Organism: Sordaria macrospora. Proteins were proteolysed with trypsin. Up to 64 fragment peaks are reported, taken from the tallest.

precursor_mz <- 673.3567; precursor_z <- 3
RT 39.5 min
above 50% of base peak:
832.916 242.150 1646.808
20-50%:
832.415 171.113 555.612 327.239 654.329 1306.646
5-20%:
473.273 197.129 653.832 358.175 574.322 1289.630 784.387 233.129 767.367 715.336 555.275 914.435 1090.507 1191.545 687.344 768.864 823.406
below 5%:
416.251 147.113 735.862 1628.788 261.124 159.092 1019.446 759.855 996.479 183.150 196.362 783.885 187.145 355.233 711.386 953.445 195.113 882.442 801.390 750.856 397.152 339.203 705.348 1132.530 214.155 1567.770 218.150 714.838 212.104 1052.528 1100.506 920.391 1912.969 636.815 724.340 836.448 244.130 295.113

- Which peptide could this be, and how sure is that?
  IGALPPYPNVNGNHTGPTAK
How sure: almost certain, 99%
Next best: none found

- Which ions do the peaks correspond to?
  242.150 -> b3, 1646.808 -> y16-NH3, 832.415 -> y16^2+, 171.113 -> b2, 327.239 -> a4, 1306.646 -> y13, 473.273 -> y5, 653.832 -> y13^2+, 358.175 -> int PPY, 574.322 -> y6, 1289.630 -> y13-NH3, 233.129 -> int PY-CO, 823.406 -> y16-H2O^2+, 416.251 -> y4, 147.113 -> y1, 261.124 -> int PY, 996.479 -> y10, 783.885 -> y15^2+, 355.233 -> b4, 711.386 -> y7, 195.113 -> int PP, 882.442 -> y9, 339.203 -> int GALP, 214.155 -> a3, 218.150 -> y2, 212.104 -> int PN

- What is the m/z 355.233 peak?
  m/z 355.233 is assigned as b4, that is, the first 4 residues (IGAL), charge 1+.

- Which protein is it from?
  Phosphodiesterase (SMACR_01913, A0A8S8ZWZ8), residues 353 to 372.

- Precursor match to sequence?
  Expected m/z 673.3533; deviation +5.0 ppm.

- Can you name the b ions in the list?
  b2, b3 and b4.